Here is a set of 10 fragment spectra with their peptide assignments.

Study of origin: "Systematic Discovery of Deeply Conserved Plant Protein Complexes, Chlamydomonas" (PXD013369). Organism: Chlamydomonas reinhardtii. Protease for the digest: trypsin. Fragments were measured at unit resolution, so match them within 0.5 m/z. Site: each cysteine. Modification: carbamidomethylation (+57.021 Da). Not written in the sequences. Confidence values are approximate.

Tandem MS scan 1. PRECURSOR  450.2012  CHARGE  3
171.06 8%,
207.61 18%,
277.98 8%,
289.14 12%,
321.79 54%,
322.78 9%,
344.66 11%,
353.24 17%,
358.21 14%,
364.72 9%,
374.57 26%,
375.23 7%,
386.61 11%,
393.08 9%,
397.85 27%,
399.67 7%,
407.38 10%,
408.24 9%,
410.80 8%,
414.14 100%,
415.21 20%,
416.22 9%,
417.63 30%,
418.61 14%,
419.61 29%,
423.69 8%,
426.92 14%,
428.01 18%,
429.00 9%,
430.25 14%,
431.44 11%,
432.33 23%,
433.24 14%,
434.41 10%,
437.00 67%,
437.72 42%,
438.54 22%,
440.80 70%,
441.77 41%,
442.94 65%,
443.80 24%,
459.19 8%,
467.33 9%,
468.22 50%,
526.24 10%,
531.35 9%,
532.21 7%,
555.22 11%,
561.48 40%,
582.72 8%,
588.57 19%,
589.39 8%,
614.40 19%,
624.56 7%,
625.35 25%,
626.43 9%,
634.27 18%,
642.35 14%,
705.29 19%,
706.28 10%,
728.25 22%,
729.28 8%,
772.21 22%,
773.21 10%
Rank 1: HVCSACGYPAAR (very likely)
Source protein: Ribosomal protein L37 (CHLRE_10g430400v5, A8IBG1)
Residues whose order the peaks leave open: H1-A5, P9-R12
Explained peaks:
414.14  y4
634.27  y6
397.85  y7(2+)
555.22  b5
277.98  b5(2+)
358.21  b6(2+)
772.21  b7
386.61  b7(2+)
468.22  b8(2+)
459.19  b8-H2O(2+)
415.21  y4 iso1
773.21  b7 iso1

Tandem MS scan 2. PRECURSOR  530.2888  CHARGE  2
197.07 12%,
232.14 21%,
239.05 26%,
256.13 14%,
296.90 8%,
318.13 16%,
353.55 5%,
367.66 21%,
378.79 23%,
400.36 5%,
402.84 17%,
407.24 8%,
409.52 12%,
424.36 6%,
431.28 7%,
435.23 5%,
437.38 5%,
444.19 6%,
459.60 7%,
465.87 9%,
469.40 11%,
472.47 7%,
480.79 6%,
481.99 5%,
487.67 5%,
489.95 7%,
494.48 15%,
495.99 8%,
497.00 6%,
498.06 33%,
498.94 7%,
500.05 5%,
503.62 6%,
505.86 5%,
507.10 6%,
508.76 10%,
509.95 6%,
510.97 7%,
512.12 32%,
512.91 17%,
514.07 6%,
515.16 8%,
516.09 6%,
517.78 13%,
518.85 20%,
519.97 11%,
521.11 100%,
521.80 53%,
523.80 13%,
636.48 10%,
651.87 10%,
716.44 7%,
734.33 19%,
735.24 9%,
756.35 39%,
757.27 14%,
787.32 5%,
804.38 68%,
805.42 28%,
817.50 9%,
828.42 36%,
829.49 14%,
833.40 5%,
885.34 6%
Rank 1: VRPAFAGEGR (near certain)
Source protein: UDP-3-O-acyl-N-acetylglucosamine deacetylase (CHLRE_16g653350v5, A0A2K3CSZ9)
Residues whose order the peaks leave open: P3-A4, F5-E8
Explained peaks:
232.14  y2
636.48  y6
804.38  y8
402.84  y8(2+)
480.79  y9(2+)
256.13  b2
424.36  b4
828.42  b8
885.34  b9
787.32  y8-NH3
239.05  b2-NH3
407.24  b4-NH3
521.11  precursor-H2O(2+)
805.42  y8 iso1
829.49  b8 iso1

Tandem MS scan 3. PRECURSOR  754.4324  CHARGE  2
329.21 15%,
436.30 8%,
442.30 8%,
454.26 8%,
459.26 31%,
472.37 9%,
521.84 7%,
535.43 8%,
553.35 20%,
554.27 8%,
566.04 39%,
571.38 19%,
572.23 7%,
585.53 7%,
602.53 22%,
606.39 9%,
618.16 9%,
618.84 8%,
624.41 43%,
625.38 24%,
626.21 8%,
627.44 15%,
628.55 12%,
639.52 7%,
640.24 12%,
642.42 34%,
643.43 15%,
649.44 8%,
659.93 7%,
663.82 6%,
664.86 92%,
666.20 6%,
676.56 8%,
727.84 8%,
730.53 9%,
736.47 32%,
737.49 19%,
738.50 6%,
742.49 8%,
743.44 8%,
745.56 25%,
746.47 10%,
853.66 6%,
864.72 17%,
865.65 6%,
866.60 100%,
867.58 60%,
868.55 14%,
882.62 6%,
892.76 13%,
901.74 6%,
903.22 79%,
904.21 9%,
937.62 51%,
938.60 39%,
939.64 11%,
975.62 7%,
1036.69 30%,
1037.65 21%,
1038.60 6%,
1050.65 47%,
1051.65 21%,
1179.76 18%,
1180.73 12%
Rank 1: GTVTLVAPAAGQLPGR (near certain)
Source protein: Protein CLP1 homolog (CHLRE_03g194800v5, A0A2K3DYJ8)
Residues whose order the peaks leave open: G1-L5, P8-A10, G11-Q12, P14-R16
Explained peaks:
329.21  y3
442.30  y4
627.44  y6
866.60  y9
937.62  y10
1036.69  y11
472.37  b5
571.38  b6
642.42  b7
1179.76  b13
454.26  b5-H2O
624.41  b7-H2O
853.66  a10
553.35  y5-NH3 or b6-H2O
745.56  precursor-H2O(2+)
572.23  b6 iso1
643.43  b7 iso1
867.58  y9 iso1
1037.65  y11 iso1
1180.73  b13 iso1

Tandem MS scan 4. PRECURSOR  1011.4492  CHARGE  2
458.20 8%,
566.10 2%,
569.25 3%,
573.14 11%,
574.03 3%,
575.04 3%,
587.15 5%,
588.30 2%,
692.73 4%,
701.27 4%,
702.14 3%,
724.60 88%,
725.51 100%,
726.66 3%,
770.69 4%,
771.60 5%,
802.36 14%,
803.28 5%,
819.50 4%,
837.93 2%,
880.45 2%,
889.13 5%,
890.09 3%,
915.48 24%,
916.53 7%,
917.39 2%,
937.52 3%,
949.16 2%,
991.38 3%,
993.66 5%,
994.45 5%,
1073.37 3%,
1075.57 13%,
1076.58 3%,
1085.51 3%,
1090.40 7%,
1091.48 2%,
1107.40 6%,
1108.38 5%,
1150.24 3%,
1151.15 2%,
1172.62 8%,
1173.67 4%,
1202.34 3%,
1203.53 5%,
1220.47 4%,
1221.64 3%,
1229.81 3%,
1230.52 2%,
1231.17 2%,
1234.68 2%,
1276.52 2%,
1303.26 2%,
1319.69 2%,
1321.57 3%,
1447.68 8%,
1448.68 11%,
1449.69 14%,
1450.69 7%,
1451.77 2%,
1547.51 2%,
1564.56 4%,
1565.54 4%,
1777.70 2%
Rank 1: NMSDNCQSAVLTNEPDVK (very likely)
Source protein: SRCR domain-containing protein (CHLRE_06g306900v5, A0A2K3DRE6)
Residues whose order the peaks leave open: N1-Q7, A9-V10, N13-E14, P15-K18
Explained peaks:
458.20  y4
701.27  y6
802.36  y7
915.48  y8
1085.51  y10
1172.62  y11
1107.40  b10
1220.47  b11
1321.57  b12
1564.56  b14
569.25  y5-H2O
991.38  b9-NH3
1090.40  b10-NH3
1203.53  b11-NH3
1547.51  b14-NH3
803.28  y7 iso1
916.53  y8 iso1
1091.48  b10-NH3 iso1
1173.67  y11 iso1
1221.64  b11 iso1
1565.54  b14 iso1

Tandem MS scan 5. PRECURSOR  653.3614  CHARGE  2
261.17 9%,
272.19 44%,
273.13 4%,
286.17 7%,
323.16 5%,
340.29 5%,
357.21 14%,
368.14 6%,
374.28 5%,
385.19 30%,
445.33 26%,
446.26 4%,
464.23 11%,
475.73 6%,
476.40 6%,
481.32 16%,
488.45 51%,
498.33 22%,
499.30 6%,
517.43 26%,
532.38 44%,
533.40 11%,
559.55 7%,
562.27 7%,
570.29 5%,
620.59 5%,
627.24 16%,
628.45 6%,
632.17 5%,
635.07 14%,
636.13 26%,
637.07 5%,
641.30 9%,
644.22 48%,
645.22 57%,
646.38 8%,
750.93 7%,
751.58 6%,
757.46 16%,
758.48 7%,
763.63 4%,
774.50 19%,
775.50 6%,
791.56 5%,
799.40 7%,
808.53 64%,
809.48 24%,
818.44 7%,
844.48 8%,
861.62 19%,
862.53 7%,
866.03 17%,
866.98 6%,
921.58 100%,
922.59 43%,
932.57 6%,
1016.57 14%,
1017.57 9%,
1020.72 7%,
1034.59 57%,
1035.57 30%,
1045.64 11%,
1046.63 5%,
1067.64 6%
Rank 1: GNNVLYISAINK (near certain)
Source protein: Sm domain-containing protein (CHLRE_03g151750v5, A8J2L7)
Residues whose order the peaks leave open: G1-N3, Y6-I7, N11-K12
Explained peaks:
261.17  y2
374.28  y3
445.33  y4
532.38  y5
808.53  y7
921.58  y8
1020.72  y9
286.17  b3
385.19  b4
498.33  b5
774.50  b7
861.62  b8
932.57  b9
1045.64  b10
791.56  y7-NH3
368.14  b4-NH3
481.32  b5-NH3
757.46  b7-NH3
844.48  b8-NH3
357.21  a4
644.22  precursor-H2O(2+)
446.26  y4 iso1
499.30  b5 iso1
533.40  y5 iso1
758.48  b7-NH3 iso1
775.50  b7 iso1
809.48  y7 iso1
862.53  b8 iso1
922.59  y8 iso1
1046.63  b10 iso1

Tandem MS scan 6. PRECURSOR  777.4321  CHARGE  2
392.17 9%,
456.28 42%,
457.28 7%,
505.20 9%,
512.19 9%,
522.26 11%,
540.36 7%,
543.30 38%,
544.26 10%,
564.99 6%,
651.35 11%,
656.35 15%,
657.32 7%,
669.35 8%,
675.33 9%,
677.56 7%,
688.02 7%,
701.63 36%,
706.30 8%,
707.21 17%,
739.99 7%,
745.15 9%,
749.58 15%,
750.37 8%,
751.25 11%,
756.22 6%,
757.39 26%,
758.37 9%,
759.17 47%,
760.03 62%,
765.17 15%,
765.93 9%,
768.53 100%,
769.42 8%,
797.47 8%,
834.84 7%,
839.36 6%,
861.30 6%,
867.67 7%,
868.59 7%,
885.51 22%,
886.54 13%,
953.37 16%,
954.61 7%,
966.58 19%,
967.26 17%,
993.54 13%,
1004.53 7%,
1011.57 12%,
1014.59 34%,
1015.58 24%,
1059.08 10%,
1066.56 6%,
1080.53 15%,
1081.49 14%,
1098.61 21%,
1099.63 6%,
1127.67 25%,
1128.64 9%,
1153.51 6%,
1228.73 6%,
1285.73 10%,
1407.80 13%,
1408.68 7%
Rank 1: GPNGTLEQTLSPLVK (near certain)
Source protein: Large ribosomal subunit protein uL6 alpha-beta domain-containing protein (CHLRE_09g415950v5, A8J503)
Residues whose order the peaks leave open: G1-N3, P12-V14
Explained peaks:
456.28  y4
543.30  y5
656.35  y6
757.39  y7
885.51  y8
1014.59  y9
1127.67  y10
1228.73  y11
1285.73  y12
540.36  b6
669.35  b7
797.47  b8
1011.57  b10
1098.61  b11
1407.80  b14
867.67  y8-H2O
868.59  y8-NH3
739.99  y14-H2O(2+)
522.26  b6-H2O
651.35  b7-H2O
993.54  b10-H2O
1080.53  b11-H2O
512.19  a6
768.53  precursor-H2O(2+)
457.28  y4 iso1
544.26  y5 iso1
657.32  y6 iso1
758.37  y7 iso1
886.54  y8 iso1
1015.58  y9 iso1
1099.63  b11 iso1
1128.64  y10 iso1
1408.68  b14 iso1

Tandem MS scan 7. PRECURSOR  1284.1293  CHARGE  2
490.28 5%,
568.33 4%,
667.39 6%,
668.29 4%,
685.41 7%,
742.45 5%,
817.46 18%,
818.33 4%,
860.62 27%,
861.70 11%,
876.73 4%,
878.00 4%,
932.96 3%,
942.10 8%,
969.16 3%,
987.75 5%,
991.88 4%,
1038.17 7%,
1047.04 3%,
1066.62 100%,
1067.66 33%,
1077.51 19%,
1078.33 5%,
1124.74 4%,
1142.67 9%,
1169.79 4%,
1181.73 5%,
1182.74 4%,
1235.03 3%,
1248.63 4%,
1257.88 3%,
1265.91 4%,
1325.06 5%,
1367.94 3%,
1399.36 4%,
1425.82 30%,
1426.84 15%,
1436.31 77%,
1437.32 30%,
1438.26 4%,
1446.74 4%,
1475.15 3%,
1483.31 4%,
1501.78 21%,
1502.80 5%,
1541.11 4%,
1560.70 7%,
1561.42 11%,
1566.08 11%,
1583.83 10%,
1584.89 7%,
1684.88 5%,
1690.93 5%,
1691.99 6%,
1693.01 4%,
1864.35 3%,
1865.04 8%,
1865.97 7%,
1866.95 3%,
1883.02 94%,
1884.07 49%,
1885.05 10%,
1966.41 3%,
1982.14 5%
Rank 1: TQGVEAVPTTGTPFDPNIHDAIMR (very likely)
Source protein: GrpE protein homolog (CGE1, Q945T1)
Residues whose order the peaks leave open: T1-Q2, G3-A6, P8-T10, G11-T12, P13-F14, P16-I18, H19-D20, A21-R24
Explained peaks:
490.28  y4
742.45  y6
1066.62  y9
1181.73  y10
1425.82  y12
1583.83  y14
1883.02  y17
942.10  y17(2+)
1982.14  y18
1169.79  y22(2+)
685.41  b7
1142.67  b12
1501.78  b15
1865.04  y17-H2O
568.33  b6-H2O
667.39  b7-H2O
1124.74  b12-H2O
1067.66  y9 iso1
1182.74  y10 iso1
1426.84  y12 iso1
1502.80  b15 iso1
1584.89  y14 iso1
1884.07  y17 iso1

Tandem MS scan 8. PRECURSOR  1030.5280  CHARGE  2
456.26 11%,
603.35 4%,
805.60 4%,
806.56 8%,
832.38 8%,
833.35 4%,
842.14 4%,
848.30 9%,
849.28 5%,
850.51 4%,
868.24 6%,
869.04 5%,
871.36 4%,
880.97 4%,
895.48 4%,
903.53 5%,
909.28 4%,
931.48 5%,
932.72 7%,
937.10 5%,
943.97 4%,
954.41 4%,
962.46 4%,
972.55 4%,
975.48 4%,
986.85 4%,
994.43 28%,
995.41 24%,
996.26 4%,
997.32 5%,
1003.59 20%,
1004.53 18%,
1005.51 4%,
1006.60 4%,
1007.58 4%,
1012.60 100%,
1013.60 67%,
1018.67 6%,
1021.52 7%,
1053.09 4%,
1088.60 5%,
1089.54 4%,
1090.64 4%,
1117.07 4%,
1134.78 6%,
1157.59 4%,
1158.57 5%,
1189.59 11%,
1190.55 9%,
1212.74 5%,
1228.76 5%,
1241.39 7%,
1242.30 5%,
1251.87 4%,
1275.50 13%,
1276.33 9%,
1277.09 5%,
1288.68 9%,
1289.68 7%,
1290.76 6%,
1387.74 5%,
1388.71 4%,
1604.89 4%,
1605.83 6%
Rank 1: TQQMALVVTNAANDFPALR (very likely)
Residues whose order the peaks leave open: T1-L6, N10-A11, N13-D14, P16-R19
Explained peaks:
456.26  y4
603.35  y5
832.38  y7
903.53  y8
1088.60  y10
1189.59  y11
1288.68  y12
1387.74  y13
871.36  b8
972.55  b9
1157.59  b11
1228.76  b12
1604.89  b15
954.41  b9-H2O
1021.52  precursor-H2O(2+)
833.35  y7 iso1
1089.54  y10 iso1
1190.55  y11 iso1
1289.68  y12 iso1
1388.71  y13 iso1

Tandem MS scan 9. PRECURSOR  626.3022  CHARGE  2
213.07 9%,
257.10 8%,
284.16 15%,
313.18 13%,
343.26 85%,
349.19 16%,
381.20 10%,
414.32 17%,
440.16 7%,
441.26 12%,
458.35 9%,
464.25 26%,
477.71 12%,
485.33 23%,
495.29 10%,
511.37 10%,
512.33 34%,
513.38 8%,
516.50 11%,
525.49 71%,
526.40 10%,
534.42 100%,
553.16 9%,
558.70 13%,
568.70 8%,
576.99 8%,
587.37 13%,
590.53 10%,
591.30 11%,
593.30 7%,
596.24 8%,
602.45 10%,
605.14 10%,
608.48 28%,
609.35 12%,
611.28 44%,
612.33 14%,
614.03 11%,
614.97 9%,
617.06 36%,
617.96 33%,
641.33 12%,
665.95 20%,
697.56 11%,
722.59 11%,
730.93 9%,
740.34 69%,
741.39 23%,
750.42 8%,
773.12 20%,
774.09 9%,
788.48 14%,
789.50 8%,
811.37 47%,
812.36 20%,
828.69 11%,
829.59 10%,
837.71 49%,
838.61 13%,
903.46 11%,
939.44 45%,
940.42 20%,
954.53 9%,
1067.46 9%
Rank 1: ALQQAEFDSSR (near certain)
Source protein: AD domain-containing protein (CHLRE_10g421850v5, A8ICM2)
Residues whose order the peaks leave open: A1-L2, S9-R11
Explained peaks:
349.19  y3
464.25  y4
611.28  y5
740.34  y6
811.37  y7
939.44  y8
1067.46  y9
534.42  y9(2+)
313.18  b3
441.26  b4
512.33  b5
641.33  b6
788.48  b7
903.46  b8
593.30  y5-H2O
495.29  b5-NH3
617.06  precursor-H2O(2+)
513.38  b5 iso1
612.33  y5 iso1
741.39  y6 iso1
789.50  b7 iso1
812.36  y7 iso1
940.42  y8 iso1

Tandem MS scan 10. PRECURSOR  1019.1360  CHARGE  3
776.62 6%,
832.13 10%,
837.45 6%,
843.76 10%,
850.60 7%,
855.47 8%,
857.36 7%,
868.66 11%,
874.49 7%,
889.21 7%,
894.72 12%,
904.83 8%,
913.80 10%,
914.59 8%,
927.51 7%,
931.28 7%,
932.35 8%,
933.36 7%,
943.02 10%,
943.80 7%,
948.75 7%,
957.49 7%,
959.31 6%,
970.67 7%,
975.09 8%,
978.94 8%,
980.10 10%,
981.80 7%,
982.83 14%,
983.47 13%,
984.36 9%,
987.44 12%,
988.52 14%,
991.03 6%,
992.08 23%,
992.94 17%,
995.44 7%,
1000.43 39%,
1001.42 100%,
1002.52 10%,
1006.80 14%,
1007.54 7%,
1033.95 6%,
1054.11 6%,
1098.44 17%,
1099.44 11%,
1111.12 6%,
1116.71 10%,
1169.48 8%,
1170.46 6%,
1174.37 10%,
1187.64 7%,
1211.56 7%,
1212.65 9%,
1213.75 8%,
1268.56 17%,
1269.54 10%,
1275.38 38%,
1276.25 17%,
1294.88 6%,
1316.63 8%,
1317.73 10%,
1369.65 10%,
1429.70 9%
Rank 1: QIEEQM(+15.99)VLEAELQETGLDQEEEGTYK (very likely)
Residues whose order the peaks leave open: Q1-V7, E9-A10, Q13-E14, E20-K26
Explained peaks:
855.47  y7
983.47  y8
1098.44  y9
1211.56  y10
1268.56  y11
1369.65  y12
874.49  b7
987.44  b8
1187.64  b10
1316.63  b11
1429.70  b12
843.76  b14(2+)
894.72  b15(2+)
837.45  y7-H2O
857.36  b7-NH3
984.36  y8 iso1
1269.54  y11 iso1